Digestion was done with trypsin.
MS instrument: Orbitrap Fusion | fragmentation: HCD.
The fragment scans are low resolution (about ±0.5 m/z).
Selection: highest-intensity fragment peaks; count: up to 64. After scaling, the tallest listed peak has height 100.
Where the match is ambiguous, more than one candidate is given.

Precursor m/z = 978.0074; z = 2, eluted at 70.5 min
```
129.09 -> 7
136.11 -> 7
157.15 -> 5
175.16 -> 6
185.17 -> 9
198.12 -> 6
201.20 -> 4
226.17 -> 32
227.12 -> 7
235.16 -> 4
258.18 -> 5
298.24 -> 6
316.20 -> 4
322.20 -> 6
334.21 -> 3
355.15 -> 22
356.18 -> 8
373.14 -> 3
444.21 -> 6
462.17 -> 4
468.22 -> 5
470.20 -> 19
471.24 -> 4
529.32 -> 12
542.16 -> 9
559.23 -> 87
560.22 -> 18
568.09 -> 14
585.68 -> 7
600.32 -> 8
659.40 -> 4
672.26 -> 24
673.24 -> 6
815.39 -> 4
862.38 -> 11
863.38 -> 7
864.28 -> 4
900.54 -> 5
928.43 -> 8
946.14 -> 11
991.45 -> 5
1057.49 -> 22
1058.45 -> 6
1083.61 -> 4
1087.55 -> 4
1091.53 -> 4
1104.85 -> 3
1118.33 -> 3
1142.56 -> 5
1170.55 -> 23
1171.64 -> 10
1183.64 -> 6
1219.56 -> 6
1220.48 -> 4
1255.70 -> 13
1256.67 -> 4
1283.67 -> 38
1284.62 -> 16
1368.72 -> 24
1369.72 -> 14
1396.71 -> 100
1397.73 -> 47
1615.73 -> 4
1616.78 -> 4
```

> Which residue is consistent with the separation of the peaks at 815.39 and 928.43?
A residue mass of 113.08, that of leucine or isoleucine (L/I), matches the observed gap of 113.04.

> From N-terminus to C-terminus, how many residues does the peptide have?
Residue count: 17.

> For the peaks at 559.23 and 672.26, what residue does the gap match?
Measured gap 113.03 versus residue mass 113.08: a match to leucine or isoleucine (L/I).

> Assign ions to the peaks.
334.21 = y3 | 462.17 = y4 | 559.23 = y5 | 672.26 = y6 | 600.32 = b5 | 815.39 = b7 | 928.43 = b8 | 1057.49 = b9 | 529.32 = b9++ | 1170.55 = b10 | 1283.67 = b11 | 1396.71 = b12 | 316.20 = y3-H2O | 444.21 = y4-H2O | 542.16 = y5-NH3 | 226.17 = b2-H2O | 468.22 = b4-NH3 | 659.40 = a6 | 900.54 = a8 | 1142.56 = a10 | 1255.70 = a11 | 1368.72 = a12 | 560.22 = y5 isotope | 673.24 = y6 isotope | 1058.45 = b9 isotope | 1171.64 = b10 isotope | 1284.62 = b11 isotope | 1397.73 = b12 isotope

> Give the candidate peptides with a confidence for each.
SRLQDSQIEIILPQEDA
Certainty: secure, 99%
Also possible: none found

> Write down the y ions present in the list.
y3, y4, y5 and y6.

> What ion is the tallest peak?
mz=1396.71; ion=b12; description=the first 12 residues (SRLQDSQIEIIL), charge 1+

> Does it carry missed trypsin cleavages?
Missed sites: 1, after R2.

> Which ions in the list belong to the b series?
b5, b7, b8, b9, b10, b11 and b12.